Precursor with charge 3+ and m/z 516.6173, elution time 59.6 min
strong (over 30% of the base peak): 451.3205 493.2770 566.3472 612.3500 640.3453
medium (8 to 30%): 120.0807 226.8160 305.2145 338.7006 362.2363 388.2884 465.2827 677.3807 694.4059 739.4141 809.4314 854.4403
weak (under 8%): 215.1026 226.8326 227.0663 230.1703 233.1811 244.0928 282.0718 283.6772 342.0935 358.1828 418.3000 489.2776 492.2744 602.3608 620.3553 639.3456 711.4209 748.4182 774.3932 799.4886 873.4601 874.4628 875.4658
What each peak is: 451.3205 is y1; 566.3472 is y2; 283.6772 is y2 2+; 694.4059 is y3; 809.4314 is y4; 362.2363 is b1; 493.2770 is b2; 640.3453 is b3; 739.4141 is b4; 854.4403 is b5; 677.3807 is y3-NH3; 338.7006 is y3-H2O 2+; 465.2827 is a2; 612.3500 is a3; 711.4209 is a4; 215.1026 is int VD; 244.0928 is int DQ; 120.0807 is imm(F); 305.2145 is cleaved tag
First choice: (+304.21)-GMFVDQDK(+304.21) 99%
Molecular formula: C56[13C]14H112N12[15N]4O20S
Bond coverage: 7 of 7
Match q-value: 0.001

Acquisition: Peptides were generated by digestion with trypsin. Instrument | Orbitrap Fusion Lumos.